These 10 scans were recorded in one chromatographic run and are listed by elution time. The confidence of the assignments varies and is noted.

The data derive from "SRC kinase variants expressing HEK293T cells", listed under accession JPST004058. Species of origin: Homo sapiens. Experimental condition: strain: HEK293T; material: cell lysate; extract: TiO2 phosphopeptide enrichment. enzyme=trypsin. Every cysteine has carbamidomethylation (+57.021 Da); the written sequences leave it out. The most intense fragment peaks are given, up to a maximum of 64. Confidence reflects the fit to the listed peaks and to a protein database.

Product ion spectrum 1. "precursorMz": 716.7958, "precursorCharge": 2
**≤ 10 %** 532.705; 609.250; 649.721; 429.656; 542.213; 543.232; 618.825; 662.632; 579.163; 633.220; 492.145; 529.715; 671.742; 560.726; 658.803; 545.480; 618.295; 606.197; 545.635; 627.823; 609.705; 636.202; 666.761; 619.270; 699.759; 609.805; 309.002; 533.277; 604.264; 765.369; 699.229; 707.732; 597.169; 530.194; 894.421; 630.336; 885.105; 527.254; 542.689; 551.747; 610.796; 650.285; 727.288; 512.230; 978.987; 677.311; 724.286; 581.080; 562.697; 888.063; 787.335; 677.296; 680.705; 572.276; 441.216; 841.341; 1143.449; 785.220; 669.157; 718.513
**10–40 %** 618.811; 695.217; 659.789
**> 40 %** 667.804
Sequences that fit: {"RQSS[Phospho]PS[Phospho]PSRDR": "30%", "RQS[Phospho]SPS[Phospho]PSRDR": "5%"}
The fragments leave the site open.
Ions assigned, assuming the first: 533.277 is y4 | 630.336 is y5 +P | 1143.449 is b9 | 441.216 is b4-H3PO4 | 667.804 is parent-H3PO4 2+

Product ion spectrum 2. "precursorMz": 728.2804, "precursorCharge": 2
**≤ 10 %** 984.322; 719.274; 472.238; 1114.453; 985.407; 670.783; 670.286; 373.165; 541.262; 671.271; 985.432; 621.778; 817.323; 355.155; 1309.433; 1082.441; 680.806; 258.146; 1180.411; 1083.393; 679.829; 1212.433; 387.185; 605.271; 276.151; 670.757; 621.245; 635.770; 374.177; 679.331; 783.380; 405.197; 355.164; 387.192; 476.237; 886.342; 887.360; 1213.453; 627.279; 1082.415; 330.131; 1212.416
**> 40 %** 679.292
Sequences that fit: {"SSPTVY[Phospho]NS[Phospho]PTDK": "20%", "SSPTVYNS[Phospho]PT[Phospho]DK": "5%"}
The fragments leave the site open.
Ions assigned, assuming the first: 984.322 is y7 | 1083.393 is y8 +V | 373.165 is b4 | 472.238 is b5 +V | 1309.433 is b11 | 886.342 is y7-H3PO4 | 985.407 is y8-H3PO4 | 635.770 is y11-H3PO4 2+ | 355.164 is b4-H2O | 679.292 is parent-H3PO4 2+ | 719.274 is parent-H2O 2+

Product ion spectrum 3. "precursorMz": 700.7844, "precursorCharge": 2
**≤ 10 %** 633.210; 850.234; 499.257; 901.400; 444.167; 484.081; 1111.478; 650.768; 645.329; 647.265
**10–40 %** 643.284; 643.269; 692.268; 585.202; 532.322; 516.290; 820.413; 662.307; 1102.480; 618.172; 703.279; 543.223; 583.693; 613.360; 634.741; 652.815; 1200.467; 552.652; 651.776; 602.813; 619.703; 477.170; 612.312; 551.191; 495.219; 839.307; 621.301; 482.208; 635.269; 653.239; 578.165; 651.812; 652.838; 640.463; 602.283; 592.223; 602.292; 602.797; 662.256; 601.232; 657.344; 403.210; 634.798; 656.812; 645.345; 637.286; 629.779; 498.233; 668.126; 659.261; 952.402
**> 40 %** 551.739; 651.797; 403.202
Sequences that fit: {"TVNS[Phospho]NCEINNR": "99%"}
Ions assigned: 403.202 is y3 +NNR | 516.290 is y4 +I | 645.329 is y5 +E | 1200.467 is y9 | 499.257 is y4-NH3 | 901.400 is y7-H2O | 1102.480 is y9-H3PO4 | 551.739 is y9-H3PO4 2+ | 592.223 is y9-NH3 2+ | 498.233 is b5-H3PO4 | 651.797 is parent-H3PO4 2+ | 692.268 is parent-NH3 2+

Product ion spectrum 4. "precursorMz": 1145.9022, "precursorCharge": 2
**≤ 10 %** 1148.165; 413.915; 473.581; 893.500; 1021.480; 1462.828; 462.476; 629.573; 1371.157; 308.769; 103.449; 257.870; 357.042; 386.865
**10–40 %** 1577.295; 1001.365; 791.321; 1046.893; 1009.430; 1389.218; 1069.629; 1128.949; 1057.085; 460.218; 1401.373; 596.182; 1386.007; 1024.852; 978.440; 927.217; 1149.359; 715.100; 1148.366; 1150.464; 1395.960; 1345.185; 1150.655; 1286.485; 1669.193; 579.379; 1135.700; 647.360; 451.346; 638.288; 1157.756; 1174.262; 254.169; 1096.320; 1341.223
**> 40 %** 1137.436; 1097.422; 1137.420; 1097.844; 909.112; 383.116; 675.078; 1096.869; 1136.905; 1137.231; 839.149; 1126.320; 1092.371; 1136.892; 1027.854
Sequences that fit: not identified

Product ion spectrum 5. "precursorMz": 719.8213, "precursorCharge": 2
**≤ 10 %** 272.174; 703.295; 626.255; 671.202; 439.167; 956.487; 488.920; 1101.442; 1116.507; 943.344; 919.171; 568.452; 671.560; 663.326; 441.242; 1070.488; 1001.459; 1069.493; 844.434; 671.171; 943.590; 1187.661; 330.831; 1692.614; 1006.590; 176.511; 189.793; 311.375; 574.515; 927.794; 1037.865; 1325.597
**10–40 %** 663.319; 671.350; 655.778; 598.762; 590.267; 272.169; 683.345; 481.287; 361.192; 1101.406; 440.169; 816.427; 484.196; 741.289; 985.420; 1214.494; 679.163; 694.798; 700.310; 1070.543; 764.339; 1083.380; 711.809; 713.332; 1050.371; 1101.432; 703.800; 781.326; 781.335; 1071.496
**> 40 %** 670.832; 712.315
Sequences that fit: {"RGESLDNLDS[Phospho]PR": "90%"}
Ions assigned: 272.169 is y2 +PR | 439.167 is y3 +S[Phospho] | 781.326 is y6 +NLD | 683.345 is y6-H3PO4 | 440.169 is y7-NH3 2+ | 1069.493 is b10-H3PO4 | 670.832 is parent-H3PO4 2+ | 1070.488 is b10-H3PO4 13C

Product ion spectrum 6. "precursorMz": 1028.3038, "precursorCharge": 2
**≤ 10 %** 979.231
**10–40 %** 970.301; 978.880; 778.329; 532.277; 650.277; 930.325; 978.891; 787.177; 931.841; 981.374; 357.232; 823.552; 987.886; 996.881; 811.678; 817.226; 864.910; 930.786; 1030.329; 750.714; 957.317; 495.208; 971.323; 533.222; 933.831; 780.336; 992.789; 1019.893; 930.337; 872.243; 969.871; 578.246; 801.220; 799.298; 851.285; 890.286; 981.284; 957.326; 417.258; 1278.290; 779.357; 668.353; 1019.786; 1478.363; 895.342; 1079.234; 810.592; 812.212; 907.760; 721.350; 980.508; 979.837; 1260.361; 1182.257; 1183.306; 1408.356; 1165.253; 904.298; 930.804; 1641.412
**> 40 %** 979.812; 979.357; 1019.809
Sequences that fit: no confident match

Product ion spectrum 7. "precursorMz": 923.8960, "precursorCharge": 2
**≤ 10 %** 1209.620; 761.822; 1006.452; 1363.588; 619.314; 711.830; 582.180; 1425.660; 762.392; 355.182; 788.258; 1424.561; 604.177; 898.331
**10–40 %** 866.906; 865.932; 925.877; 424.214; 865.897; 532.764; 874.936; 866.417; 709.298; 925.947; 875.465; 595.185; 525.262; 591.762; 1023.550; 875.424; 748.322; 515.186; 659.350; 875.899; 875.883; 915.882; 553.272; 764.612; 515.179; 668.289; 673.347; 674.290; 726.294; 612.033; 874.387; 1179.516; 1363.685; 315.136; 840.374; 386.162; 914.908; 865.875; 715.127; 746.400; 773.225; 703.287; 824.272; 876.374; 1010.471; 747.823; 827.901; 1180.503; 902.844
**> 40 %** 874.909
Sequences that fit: {"[Gln->pyro-Glu]-QQIAEDPELTHSS[Phospho]SNK": "30%", "[Gln->pyro-Glu]-QQIAEDPELTHSSS[Phospho]NK": "25%", "[Gln->pyro-Glu]-QQIAEDPELTHS[Phospho]SSNK": "20%", "[Gln->pyro-Glu]-QQIAEDPELT[Phospho]HSSSNK": "10%"}
The fragments leave the site open.
Ions assigned, assuming the first: 515.186 is y4 | 1179.516 is y10 | 747.823 is y13 2+ +AED | 424.214 is b4 | 553.272 is b5 +E | 668.289 is b6 +D | 703.287 is y12-H2O 2+ | 748.322 is b7-NH3 | 876.374 is b8-H2O | 874.909 is parent-H3PO4 2+ | 914.908 is parent-H2O 2+

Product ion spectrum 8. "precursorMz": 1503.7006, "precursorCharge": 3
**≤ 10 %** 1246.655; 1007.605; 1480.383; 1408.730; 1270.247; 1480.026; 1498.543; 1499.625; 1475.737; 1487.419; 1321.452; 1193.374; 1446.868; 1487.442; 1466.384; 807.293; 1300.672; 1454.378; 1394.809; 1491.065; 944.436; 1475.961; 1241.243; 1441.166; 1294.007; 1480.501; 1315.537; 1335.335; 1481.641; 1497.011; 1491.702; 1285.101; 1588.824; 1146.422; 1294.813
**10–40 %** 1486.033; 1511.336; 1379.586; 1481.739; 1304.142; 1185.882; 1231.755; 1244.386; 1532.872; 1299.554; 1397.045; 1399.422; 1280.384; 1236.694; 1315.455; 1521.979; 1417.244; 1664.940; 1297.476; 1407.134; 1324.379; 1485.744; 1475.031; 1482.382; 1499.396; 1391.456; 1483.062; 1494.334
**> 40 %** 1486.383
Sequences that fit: none found

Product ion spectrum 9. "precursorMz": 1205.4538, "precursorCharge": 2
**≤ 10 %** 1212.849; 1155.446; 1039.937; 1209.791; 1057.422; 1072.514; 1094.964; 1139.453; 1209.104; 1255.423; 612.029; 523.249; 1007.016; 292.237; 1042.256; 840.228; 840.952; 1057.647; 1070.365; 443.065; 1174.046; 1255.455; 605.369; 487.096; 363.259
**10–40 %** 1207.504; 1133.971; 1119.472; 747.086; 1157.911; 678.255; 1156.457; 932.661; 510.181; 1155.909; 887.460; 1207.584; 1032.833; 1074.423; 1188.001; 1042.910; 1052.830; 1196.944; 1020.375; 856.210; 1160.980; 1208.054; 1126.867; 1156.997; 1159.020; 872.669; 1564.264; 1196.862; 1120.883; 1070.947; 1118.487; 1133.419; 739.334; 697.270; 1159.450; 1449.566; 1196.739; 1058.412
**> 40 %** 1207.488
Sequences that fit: {"GSDYSWSY[Phospho]QTPPSS[Phospho]PSSSSSR": "35%", "GSDYSWSY[Phospho]QTPPSSPS[Phospho]SSSSR": "15%", "GSDYSWSYQT[Phospho]PPSS[Phospho]PSSSSSR": "10%", "GSDYSWSY[Phospho]QTPPS[Phospho]SPSSSSSR": "5%"}
The fragments leave the site open.
Ions assigned, assuming the first: 523.249 is y5 | 1058.412 is y10 | 1133.419 is y19 2+ | 510.181 is b5 | 1255.423 is b10 | 678.255 is b6-H2O | 1156.457 is parent-H3PO4 2+

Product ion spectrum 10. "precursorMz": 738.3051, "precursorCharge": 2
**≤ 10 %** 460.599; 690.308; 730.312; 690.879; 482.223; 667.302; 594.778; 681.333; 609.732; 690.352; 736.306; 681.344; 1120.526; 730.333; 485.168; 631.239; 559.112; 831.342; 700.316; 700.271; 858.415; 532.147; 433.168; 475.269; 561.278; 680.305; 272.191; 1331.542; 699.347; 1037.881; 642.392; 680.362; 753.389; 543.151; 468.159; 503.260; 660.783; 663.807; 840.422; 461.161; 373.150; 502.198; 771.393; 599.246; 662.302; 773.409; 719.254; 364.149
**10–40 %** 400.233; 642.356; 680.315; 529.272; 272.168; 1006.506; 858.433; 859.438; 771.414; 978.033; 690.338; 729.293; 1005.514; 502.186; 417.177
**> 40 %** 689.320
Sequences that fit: {"SS[Phospho]TDFSELEQPR": "45%", "S[Phospho]STDFSELEQPR": "35%", "SST[Phospho]DFSELEQPR": "20%"}
The fragments leave the site open.
Ions assigned, assuming the first: 272.168 is y2 +PR | 400.233 is y3 +Q | 529.272 is y4 +E | 642.356 is y5 +L | 771.393 is y6 +E | 858.433 is y7 +S | 1005.514 is y8 +F | 503.260 is y8 2+ | 1120.526 is y9 +D | 753.389 is y6-H2O | 840.422 is y7-H2O | 689.320 is parent-H3PO4 2+ | 729.293 is parent-H2O 2+ | 364.149 is int TDF | 859.438 is y7 13C